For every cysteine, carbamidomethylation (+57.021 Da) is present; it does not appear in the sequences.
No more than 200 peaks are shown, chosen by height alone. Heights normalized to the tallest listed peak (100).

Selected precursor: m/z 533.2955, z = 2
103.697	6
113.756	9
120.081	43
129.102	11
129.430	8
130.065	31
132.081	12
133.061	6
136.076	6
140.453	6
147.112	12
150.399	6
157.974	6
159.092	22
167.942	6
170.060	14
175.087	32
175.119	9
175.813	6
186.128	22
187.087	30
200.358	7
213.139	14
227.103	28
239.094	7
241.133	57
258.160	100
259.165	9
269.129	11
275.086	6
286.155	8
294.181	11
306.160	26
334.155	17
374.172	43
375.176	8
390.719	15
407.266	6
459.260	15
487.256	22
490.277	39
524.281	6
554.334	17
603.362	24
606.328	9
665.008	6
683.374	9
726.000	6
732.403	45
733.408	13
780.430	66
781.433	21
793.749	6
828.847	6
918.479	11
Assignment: WVPEFLFK
P(correct): 90%
Also possible: -
Modifications: none
Molecular formula: C56H76N10O11
Precursor mass error: +6.5 ppm
Explained intensity: 42%
Backbone bonds with an ion: 6 of 7
Source protein: Cytochrome c oxidase subunit 2 (ctaC, P9WP69)
Location: 257-264
Protein's organism: Mycobacterium tuberculosis
Termini: one end was not made by the enzyme
Ions assigned:
- immonium F, 120.081
- y1-H2O, 129.102
- y1, 147.112
- immonium W, 159.092
- a2, 258.160
- a2 isotope, 259.165
- b2, 286.155
- y2, 294.181
- int. PEF, 374.172
- int. PEF isotope, 375.176
- y6++, 390.719
- y3, 407.266
- int. PEFL, 487.256
- y4, 554.334
- y5, 683.374
- y6, 780.430
- y6 isotope, 781.433

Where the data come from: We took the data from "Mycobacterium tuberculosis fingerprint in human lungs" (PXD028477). The study covers Homo sapiens and Mycobacterium tuberculosis H37Rv. Sample conditions: material: exhaled breath condensate; extract: total protein, trypsin digest. Protein cleavage by trypsin. What were the spectra measured on? Q Exactive HF-X.